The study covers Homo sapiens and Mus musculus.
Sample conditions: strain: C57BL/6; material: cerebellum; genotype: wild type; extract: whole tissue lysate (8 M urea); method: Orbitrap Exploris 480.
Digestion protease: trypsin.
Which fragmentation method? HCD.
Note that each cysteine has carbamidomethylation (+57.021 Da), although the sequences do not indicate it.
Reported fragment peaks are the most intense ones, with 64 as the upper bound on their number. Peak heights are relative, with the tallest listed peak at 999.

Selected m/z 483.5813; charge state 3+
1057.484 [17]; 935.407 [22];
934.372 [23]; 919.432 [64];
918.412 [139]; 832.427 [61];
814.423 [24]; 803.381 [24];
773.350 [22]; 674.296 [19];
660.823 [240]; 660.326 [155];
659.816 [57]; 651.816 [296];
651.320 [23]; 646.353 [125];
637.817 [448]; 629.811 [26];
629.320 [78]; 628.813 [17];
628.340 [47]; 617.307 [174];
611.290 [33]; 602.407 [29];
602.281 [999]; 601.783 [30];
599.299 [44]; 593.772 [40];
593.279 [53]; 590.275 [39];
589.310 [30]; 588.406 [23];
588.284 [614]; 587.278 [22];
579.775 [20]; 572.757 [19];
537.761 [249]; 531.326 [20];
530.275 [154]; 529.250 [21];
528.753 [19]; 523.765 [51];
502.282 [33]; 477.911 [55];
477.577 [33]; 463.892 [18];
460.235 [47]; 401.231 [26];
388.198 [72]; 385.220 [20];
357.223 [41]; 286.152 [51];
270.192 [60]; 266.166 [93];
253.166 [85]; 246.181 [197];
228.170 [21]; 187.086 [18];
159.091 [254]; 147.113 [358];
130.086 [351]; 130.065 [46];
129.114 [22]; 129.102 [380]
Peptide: LRMESWDREVK
ID confidence: high, 99%
PTMs: none
Elemental formula: C62H101N19O19S
Calculated monoisotopic mass: 1447.7242 Da
Precursor error: -1.5 ppm
Matched intensity: 70%
Backbone bonds with an ion: 9 of 10
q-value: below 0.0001
Fragment assignments:
y1	147.113
y2	246.181
y4	531.326
y4^2+	266.166
y5	646.353
y6	832.427
y7^2+	460.235
y9^2+	590.275
b2	270.192
b3	401.231
b4	530.275
b5	617.307
b6	803.381
b7	918.412
b8^2+	537.761
b9^2+	602.281
b10^2+	651.816
y1-H2O	129.102
y1-NH3	130.086
y2-H2O	228.170
y5-H2O	628.340
y5-NH3	629.320
y6-H2O	814.423
y10-NH3^2+	659.816
b2-NH3	253.166
b5-H2O	599.299
b8-NH3	1057.484
b8-H2O^2+	528.753
b8-NH3^2+	529.250
b9-H2O^2+	593.279
b9-NH3^2+	593.772
a4	502.282
a5	589.310
precursor-H2O^3+	477.577
precursor-NH3^3+	477.911
int RE	286.152
int REV	385.220
immonium R	129.114
immonium W	159.091